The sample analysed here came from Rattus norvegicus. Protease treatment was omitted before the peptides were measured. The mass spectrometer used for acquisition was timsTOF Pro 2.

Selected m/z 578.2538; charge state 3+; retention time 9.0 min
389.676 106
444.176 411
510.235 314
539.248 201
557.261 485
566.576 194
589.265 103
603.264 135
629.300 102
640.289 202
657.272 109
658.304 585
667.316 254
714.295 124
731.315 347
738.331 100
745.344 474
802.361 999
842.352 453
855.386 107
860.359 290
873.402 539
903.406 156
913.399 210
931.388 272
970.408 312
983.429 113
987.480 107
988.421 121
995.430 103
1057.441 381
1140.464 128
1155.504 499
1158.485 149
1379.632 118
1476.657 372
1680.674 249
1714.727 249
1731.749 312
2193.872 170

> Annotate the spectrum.
y(4) (444.176) | b(4)-H2O (510.235) | y(5)-H2O (539.248) | y(5) (557.261) | y(12)²⁺ (603.264) | y(6)-H2O (640.289) | b(5)-H2O (657.272) | y(6) (658.304) | b(6)-H2O (714.295) | y(14)²⁺ (738.331) | y(7) (745.344) | y(8) (802.361) | b(7)-H2O (842.352) | y(9)-H2O (855.386) | b(7) (860.359) | y(9) (873.402) | a(8) (903.406) | b(8)-H2O (913.399) | b(8) (931.388) | b(9)-H2O (970.408) | y(10)-H2O (983.429) | b(9) (988.421) | b(10)-H2O (1057.441) | b(11)-H2O (1158.485)

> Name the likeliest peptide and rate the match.
EQNRM(ox)GQAGSTISNSH [99%]

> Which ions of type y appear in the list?
y4, y5, y6, y7, y8, y9, y12 and y14.

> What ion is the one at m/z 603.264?
The peak at m/z 603.264 comes from y(12)²⁺, that is, the last 12 residues (MGQAGSTISNSH), charge 2+.

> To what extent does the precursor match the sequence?
m/z calculated: 578.2604. Resulting error: -11.5 ppm.

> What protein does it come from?
Gap junction alpha-1 protein (Gja1, P08050), residues 316 to 331.